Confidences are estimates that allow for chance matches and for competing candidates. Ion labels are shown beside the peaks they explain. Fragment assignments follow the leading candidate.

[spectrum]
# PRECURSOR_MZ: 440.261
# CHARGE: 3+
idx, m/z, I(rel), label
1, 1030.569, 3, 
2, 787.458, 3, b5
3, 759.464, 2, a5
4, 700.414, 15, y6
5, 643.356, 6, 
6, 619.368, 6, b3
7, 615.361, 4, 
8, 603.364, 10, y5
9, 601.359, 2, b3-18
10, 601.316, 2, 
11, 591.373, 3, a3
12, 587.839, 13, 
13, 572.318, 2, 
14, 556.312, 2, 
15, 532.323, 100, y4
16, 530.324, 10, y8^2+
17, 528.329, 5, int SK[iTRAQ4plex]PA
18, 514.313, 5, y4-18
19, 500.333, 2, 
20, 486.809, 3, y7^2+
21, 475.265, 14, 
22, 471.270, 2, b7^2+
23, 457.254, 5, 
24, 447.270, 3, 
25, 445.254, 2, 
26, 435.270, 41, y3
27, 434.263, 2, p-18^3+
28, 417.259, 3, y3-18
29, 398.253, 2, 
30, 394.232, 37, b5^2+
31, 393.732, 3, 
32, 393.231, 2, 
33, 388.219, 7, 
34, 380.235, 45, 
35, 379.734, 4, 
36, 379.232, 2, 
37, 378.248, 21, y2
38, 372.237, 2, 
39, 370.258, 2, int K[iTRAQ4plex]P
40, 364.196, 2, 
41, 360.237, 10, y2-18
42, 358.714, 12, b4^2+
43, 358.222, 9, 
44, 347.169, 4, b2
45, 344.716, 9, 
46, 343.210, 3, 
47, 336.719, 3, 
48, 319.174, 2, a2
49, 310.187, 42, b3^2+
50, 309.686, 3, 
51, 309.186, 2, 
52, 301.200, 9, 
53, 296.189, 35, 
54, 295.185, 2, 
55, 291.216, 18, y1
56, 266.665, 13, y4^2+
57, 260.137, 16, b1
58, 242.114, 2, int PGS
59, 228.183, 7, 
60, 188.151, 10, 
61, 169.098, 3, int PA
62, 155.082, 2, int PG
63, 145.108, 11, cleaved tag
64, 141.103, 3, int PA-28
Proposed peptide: [iTRAQ4plex]-DSK[iTRAQ4plex]PAPGSK[iTRAQ4plex] (firm)
Mods: an iTRAQ 4-plex tag on the N-terminus, an iTRAQ 4-plex tag on K3 and an iTRAQ 4-plex tag on K9; Formula: C49[13C]9H99N14[15N]3O17; Cleavages seen: 8 of 8

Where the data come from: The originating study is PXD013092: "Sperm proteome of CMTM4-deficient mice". Sample: Mus musculus. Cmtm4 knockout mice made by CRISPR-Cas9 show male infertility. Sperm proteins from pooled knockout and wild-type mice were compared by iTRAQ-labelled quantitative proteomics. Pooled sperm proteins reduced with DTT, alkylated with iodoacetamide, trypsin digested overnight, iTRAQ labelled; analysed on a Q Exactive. Conditions of this sample: material: sperm; itraq mix: Cmtm4 knockout and wild type. Digestion enzyme: trypsin. Analysis was carried out on Q Exactive.